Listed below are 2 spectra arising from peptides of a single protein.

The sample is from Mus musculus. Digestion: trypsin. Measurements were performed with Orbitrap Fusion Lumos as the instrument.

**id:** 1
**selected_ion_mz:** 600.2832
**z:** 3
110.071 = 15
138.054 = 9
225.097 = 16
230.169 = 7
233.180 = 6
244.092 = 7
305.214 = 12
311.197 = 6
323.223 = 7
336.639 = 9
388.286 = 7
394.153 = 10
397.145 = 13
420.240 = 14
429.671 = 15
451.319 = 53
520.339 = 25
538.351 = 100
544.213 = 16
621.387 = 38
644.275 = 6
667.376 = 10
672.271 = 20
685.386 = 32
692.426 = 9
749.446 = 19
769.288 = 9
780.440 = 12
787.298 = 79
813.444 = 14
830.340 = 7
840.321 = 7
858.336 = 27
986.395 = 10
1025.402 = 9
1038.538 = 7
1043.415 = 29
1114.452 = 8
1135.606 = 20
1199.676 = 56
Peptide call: HSGDFGADAQGAM[Oxidation]SK[TMTpro] (99%)
Peak assignments:
ion	m/z
y2	538.351
b8	787.298
y1	451.319
y3-64	621.387
y3	685.386
b11	1043.415
b9	858.336
y2-18	520.339
b7	672.271
y5-64	749.446
b5	544.213
b2	225.097
Imm-H	110.071
b9^2	429.671
y5	813.444
b4	397.145
intact tag	305.214
b10	986.395
b8^2	394.153
y3-18	667.376
b8-18	769.288
y4-64	692.426
b7^2	336.639
b11-18	1025.402
b12	1114.452
a9	830.340
b9-18	840.321
int(GAD)	244.092
a7	644.275

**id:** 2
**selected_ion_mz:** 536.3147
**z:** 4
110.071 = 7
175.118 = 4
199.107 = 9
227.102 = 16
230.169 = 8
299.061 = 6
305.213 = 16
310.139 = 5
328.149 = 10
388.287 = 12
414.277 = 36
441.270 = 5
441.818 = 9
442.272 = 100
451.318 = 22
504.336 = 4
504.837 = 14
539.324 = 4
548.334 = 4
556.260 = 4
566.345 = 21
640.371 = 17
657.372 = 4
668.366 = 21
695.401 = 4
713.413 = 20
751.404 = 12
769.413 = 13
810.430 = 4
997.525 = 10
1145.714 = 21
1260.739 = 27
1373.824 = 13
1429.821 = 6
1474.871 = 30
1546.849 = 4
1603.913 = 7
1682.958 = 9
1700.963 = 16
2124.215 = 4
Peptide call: [TMTpro]-HPETLDK[TMTpro]FDK[TMTpro] (99%)
Peak assignments:
ion	m/z
b1	442.272
a1	414.277
y7	1474.871
y5	1260.739
y1	451.318
b3	668.366
y2	566.345
y4	1145.714
y3	713.413
a3	640.371
y9	1700.963
intact tag	305.213
int(PE)	227.102
b4	769.413
y6	1373.824
b4-18	751.404
b6	997.525
int(PET)	328.149
int(PE-28)	199.107
y9-18	1682.958
Imm-H	110.071
y8	1603.913
b7	1429.821
int(PET-18)	310.139
y2-18	548.334
b2	539.324
int(PETLD)	556.260
y3-18	695.401
int(DK[TMTpro]FD)	810.430

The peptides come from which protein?
Myoglobin (Mb, P04247).

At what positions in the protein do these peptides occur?
HPETLDKFDK (37-46), HSGDFGADAQGAMSK (120-134).

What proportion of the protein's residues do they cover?
25 of 154 residues; coverage 16%.